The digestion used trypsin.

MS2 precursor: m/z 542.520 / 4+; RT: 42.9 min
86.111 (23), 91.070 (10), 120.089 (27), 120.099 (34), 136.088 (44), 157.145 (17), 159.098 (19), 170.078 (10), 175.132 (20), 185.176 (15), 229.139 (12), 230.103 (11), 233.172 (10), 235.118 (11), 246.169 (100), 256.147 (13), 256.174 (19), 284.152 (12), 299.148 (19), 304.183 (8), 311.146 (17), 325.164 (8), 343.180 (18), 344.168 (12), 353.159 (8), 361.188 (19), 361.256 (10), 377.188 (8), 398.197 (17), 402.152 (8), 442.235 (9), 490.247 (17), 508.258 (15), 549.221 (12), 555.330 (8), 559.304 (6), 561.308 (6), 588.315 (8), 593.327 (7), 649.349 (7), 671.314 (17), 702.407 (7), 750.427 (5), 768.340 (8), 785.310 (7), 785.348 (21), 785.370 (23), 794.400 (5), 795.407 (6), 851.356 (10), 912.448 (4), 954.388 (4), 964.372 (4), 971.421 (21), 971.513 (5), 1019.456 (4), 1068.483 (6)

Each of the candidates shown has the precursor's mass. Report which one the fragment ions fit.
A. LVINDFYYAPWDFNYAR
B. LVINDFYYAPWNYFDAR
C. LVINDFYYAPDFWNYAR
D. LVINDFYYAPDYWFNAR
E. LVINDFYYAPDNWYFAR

LVINDFYYAPWNYFDAR, option B. Matched b and y ions by option: 5 for A, 8 for B, 4 for C, 4 for D and 4 for E.

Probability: 0.99
Interpreted peaks:
* 229.139 = y2-NH3
* 343.180 = y3-H2O
* 344.168 = y3-NH3
* 361.188 = y3
* 442.235 = VIND internal
* 490.247 = y4-H2O
* 508.258 = y4
* 555.330 = b5
* 671.314 = y5
* 702.407 = b6
* 768.340 = y6-NH3
* 785.348 = y6
* 954.388 = y7-NH3
* 971.421 = y7
* 1068.483 = y8